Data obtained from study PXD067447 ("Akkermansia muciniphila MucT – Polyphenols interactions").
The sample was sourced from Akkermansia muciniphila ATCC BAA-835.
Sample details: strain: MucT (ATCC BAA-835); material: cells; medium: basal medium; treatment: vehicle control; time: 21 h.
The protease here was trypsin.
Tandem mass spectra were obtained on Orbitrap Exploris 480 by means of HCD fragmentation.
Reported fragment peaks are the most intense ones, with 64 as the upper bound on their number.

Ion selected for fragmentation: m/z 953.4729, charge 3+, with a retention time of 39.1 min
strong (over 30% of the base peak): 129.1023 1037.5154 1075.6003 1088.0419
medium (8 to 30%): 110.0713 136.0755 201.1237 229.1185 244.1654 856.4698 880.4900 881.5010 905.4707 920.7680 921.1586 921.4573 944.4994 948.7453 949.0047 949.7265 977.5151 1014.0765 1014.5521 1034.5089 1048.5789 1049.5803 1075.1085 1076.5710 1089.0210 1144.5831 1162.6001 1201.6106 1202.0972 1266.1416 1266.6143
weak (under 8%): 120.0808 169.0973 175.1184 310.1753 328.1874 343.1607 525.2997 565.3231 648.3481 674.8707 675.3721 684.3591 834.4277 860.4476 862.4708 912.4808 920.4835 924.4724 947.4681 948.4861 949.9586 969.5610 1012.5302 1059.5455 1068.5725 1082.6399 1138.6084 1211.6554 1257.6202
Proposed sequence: EVVENLTPEQC[Propionamide]QAALKEAWTGAFPR (70%); or something else (30%)
Measured neutral mass: 2857.397 Da
Peak assignments: 175.1184 [y1] | 648.3481 [y6] | 834.4277 [y7] | 905.4707 [y8] | 1034.5089 [y9] | 1162.6001 [y10] | 860.4476 [y15++] | 924.4724 [y16++] | 1037.5154 [y18++] | 1088.0419 [y19++] | 1144.5831 [y20++] | 1201.6106 [y21++] | 1266.1416 [y22++] | 229.1185 [b2] | 328.1874 [b3] | 684.3591 [b6] | 1257.6202 [y22-NH3++] | 310.1753 [b3-H2O] | 201.1237 [a2] | 947.4681 [parent-H2O+++] | 343.1607 [internal-VEN] | 120.0808 [imm F]